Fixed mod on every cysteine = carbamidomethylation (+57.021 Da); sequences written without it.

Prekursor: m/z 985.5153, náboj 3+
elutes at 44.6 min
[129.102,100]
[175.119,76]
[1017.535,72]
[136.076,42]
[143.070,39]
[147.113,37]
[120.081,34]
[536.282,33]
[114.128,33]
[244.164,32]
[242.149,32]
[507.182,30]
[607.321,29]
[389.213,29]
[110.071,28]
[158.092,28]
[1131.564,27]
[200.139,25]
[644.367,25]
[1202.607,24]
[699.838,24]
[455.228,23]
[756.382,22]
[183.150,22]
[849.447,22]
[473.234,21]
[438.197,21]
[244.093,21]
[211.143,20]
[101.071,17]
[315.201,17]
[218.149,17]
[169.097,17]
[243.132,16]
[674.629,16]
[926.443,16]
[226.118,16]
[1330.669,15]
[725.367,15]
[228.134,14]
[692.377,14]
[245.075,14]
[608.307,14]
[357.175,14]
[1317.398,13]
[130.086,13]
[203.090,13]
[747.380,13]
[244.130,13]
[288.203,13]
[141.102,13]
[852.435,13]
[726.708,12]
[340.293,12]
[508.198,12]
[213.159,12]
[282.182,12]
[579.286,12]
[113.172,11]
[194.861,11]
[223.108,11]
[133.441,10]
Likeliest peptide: KDQTPGKGTLEDQIIQANPALEAFGNAK - 99%
PTMs: none
Calculated mass: 2953.5145 Da
Share of listed intensity explained: 46%
Bonds covered: 14 of 27
Source protein: Myosin-7 (Myh7, Q91Z83)
Protein positions: 207-234
Species: Mus musculus
Observed mass: 2953.524 Da
Annotation: 101.071 [imm. Q]; 120.081 [imm. F]; 129.102 [y1-H2O]; 130.086 [y1-NH3]; 147.113 [y1]; 200.139 [y2-H2O]; 218.149 [y2]; 226.118 [b2-H2O]; 244.130 [b2]; 282.182 [internal-PAL]; 357.175 [internal-DQI]; 389.213 [y4]; 455.228 [b4-H2O]; 473.234 [b4]; 536.282 [y5]; 607.321 [y6]; 699.838 [b13^2]; 747.380 [b14-H2O^2]; 756.382 [b14^2]; 849.447 [y8]; 1017.535 [y10]; 1131.564 [y11]; 1202.607 [y12]; 1330.669 [y13]

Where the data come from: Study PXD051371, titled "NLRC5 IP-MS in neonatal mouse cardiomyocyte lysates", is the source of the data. Sample species: Mus musculus. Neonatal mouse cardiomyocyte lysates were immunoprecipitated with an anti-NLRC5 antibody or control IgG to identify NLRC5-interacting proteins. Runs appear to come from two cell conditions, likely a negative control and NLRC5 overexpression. The sample was digested using trypsin. The instrument was Q Exactive HF, and the fragmentation method was HCD.